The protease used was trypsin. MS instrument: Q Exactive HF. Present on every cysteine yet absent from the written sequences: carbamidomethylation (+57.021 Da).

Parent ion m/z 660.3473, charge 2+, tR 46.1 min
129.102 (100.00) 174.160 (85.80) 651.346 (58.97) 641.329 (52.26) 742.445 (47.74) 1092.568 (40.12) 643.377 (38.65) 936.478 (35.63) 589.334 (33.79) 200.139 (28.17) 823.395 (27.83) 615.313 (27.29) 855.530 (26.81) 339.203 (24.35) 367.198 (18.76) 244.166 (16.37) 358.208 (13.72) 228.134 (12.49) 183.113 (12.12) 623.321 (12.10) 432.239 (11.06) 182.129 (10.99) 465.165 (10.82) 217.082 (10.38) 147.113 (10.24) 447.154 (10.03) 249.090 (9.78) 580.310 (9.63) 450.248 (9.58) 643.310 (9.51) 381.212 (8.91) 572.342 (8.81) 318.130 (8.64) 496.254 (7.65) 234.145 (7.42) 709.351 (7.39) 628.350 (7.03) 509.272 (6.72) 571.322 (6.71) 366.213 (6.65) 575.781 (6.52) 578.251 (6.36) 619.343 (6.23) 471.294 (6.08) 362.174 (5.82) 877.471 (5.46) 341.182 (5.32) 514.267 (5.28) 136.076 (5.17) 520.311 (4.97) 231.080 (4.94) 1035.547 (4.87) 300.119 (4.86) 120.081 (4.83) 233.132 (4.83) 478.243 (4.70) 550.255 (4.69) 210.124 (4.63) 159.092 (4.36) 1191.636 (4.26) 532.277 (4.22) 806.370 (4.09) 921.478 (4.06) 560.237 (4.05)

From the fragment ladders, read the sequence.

The 2+ precursor ion, m/z 660.3473, has neutral mass 1318.680 Da.

With water plus a proton (19.018) as the starting point, the y ladder from the C-terminus reads:
y1 147.113: +128.095 = K
y2 244.166: +97.053 = P
y3 358.208: +114.042 = N
y4 471.294: +113.086 = L/I
y5 572.342: +101.048 = T
y6 643.377: +71.035 = A
y7 742.445: +99.068 = V
y8 855.530: +113.085 = L/I
Mass difference, last y ion to MH+: 464.16 = a gap (residues unknown)

Series: b; read from: N-terminus; start: a proton (1.007):
b2 217.082: +216.075 = a gap (could be D + T, or E + S, in either order)
b3 318.130: +101.048 = T
b4 465.165: +147.035 = M(+15.99)
b5 578.251: +113.086 = L/I

The steps fix [216.075]TM[+15.9949]LVATLNPK, where a mass stands for residues that they leave open. Any L could be I.

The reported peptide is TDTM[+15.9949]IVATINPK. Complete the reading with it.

216.075: TD, 216.075 by calculation
Total: 1318.680 Da calculated, 1318.680 Da from the precursor.

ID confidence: 0.99
Peak labels:
m/z 147.113: y1+
m/z 244.166: y2+
m/z 358.208: y3+
m/z 471.294: y4+
m/z 572.342: y5+
m/z 643.377: y6+
m/z 742.445: y7+
m/z 855.530: y8+
m/z 217.082: b2+
m/z 318.130: b3+
m/z 465.165: b4+
m/z 578.251: b5+
m/z 129.102: y1-H2O+
m/z 341.182: y3-NH3+
m/z 300.119: b3-H2O+
m/z 447.154: b4-H2O+
m/z 560.237: b5-H2O+
m/z 550.255: a5+
m/z 628.350: precursor-CH4SO++
m/z 651.346: precursor-H2O++
m/z 362.174: int(TM[+15.9949]I)